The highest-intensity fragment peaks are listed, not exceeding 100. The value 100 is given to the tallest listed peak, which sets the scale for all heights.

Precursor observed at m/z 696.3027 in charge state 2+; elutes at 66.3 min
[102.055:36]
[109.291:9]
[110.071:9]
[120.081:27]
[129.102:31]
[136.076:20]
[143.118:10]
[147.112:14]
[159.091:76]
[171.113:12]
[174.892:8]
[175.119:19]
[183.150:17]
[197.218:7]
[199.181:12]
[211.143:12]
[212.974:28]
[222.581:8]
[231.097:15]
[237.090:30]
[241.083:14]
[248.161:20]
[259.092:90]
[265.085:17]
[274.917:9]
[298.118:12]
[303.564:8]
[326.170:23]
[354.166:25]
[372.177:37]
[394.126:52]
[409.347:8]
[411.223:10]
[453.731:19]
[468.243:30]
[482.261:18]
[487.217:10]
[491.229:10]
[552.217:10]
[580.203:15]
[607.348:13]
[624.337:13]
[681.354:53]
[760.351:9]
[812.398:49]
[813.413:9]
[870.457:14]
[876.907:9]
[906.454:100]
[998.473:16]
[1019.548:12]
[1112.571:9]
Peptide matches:
1) C[+47.9847]IEWMGGVGYTK (confidence 85%)
Elemental formula: C60H90N14O20S2
Precursor error: +0.8 ppm
Bond coverage: 9 of 11
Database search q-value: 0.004
Source protein: Short/branched chain specific acyl-CoA dehydrogenase, mitochondrial (ACADSB, Q5EAD4)
Taxon: Bos taurus
Annotated peaks:
102.055 Imm-E
129.102 y(1)-H2O
136.076 Imm-Y
147.112 y(1)
159.091 Imm-W
237.090 a(2)
248.161 y(2)
265.085 b(2)
394.126 b(3)
411.223 y(3)
468.243 y(4)
491.229 y(9)-NH3 2+
580.203 b(4)
624.337 y(6)
681.354 y(7)
812.398 y(8)
998.473 y(9)

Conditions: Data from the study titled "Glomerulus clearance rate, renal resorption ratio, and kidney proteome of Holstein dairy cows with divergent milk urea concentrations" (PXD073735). The sample originates from Bos taurus. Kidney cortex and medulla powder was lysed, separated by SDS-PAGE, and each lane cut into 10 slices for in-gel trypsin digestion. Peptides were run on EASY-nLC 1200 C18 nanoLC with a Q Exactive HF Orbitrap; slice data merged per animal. Recorded for this sample: strain: German Holstein; material: kidney cortex and medulla; medium: total mixed ration, 15% crude protein. Digestion enzyme: trypsin. Analysis was carried out on Q Exactive HF.